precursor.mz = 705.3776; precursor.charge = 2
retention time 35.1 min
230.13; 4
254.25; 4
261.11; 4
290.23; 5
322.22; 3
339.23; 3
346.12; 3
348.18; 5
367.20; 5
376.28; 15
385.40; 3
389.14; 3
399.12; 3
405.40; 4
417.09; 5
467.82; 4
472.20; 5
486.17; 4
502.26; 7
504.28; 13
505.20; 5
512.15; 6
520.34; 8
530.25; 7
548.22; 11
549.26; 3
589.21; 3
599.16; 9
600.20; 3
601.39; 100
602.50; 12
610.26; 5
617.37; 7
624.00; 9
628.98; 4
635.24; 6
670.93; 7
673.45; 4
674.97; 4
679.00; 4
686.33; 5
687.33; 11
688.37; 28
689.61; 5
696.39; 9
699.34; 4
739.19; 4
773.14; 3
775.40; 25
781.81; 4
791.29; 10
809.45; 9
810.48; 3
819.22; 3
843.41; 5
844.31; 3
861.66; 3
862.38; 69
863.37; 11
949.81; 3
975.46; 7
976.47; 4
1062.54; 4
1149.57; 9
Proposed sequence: YPSSISSSPQK[+229.1629]
Confidence: 99%
PTMs: a TMT 6/10/11-plex tag on K11; Calculated mass: 1408.7401 Da; Matched intensity: 68%; Source protein: Ubiquitin-associated protein 2-like (UBAP2L, Q14157); Protein positions: 602-612; Species: Homo sapiens; Precursor neutral mass: 1408.741 Da
Peak annotations: 376.28 y1+, 504.28 y2+, 601.39 y3+, 688.37 y4+, 775.40 y5+, 862.38 y6+, 975.46 y7+, 1062.54 y8+, 1149.57 y9+, 624.00 y10++, 261.11 b2+, 348.18 b3+, 548.22 b5+, 635.24 b6+, 809.45 b8+, 417.09 b4-H2O+, 530.25 b5-H2O+, 791.29 b8-H2O+, 696.39 precursor-H2O++, 505.20 y2+ 13C, 549.26 b5+ 13C, 602.50 y3+ 13C, 810.48 b8+ 13C, 863.37 y6+ 13C, 976.47 y7+ 13C

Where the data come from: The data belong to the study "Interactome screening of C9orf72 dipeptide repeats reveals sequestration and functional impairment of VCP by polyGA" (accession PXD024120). This sample is of Homo sapiens origin. Experimental condition: strain: HEK293T; material: cells; extract: streptavidin pull-down of biotinylated proteins; mixed conditions: BioID2 alone, BioID2-polyGP, -polyGA, -polyPA, -polyGR, -polyPR, pools. The peptides come from proteins digested with trypsin. Acquisition details: instrument Orbitrap Fusion Lumos, fragmentation CID. MS2 resolution: low (0.5 m/z tolerance).